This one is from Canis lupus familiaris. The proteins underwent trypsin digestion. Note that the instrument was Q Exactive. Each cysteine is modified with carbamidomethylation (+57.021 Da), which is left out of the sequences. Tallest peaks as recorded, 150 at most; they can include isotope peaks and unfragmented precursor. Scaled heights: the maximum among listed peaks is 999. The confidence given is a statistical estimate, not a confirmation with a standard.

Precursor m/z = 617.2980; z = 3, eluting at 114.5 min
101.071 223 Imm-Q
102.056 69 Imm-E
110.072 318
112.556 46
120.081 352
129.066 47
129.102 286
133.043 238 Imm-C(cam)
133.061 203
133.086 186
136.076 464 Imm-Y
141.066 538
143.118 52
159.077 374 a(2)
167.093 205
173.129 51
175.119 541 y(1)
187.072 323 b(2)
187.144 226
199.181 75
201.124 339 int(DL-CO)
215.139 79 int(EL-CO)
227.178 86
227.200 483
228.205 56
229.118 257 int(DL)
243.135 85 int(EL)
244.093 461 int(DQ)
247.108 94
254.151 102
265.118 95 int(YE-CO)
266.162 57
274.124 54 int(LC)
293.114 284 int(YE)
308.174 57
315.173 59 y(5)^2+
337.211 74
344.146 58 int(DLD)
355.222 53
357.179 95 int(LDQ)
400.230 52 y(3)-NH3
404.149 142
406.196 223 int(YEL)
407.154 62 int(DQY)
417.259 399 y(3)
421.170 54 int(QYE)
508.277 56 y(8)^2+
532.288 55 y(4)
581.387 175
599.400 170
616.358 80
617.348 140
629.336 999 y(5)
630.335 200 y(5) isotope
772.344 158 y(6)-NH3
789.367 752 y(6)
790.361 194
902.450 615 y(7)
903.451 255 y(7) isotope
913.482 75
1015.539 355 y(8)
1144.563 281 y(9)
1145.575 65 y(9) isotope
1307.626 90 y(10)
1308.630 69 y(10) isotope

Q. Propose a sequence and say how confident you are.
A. ADLDQYELLCPDNKR [99%]

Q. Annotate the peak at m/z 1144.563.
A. At m/z 1144.563: y(9), corresponding to the last 9 residues (ELLCPDNKR), charge 1+.

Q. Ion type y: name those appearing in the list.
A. y1, y3, y4, y5, y6, y7, y8, y9 and y10.

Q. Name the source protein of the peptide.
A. Serotransferrin (INHCA, A0A8C0TKF4), residues 291 to 305; the same sequence is also encoded elsewhere (other genes: 1).

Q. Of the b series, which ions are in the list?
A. b2.